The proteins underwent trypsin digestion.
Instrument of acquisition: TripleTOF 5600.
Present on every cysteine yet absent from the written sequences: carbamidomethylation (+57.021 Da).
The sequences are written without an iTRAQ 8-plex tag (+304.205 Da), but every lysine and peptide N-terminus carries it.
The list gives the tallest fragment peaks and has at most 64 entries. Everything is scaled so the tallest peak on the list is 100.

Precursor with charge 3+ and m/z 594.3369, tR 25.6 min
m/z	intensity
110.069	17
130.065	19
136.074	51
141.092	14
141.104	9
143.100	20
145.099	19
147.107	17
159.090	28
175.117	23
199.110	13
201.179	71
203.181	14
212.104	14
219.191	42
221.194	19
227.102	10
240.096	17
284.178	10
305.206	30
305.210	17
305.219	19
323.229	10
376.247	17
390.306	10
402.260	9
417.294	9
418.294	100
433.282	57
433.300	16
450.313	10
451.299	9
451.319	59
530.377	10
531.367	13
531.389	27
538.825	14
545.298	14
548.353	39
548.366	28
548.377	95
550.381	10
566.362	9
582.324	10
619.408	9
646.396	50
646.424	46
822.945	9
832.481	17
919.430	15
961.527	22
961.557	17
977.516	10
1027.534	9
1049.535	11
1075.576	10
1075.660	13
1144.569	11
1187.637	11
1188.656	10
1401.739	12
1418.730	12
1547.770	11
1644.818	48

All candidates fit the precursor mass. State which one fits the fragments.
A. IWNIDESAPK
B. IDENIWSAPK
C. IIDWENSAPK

C; IIDWENSAPK.

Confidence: 99%
Fragment ions: 159.090 immonium W, 305.210 tag ion, 390.306 a1+, 418.294 b1+, 451.319 y1+, 531.389 b2+, 548.366 y2+, 619.408 y3+, 646.396 b3+, 832.481 b4+, 961.527 b5+, 1075.576 b6+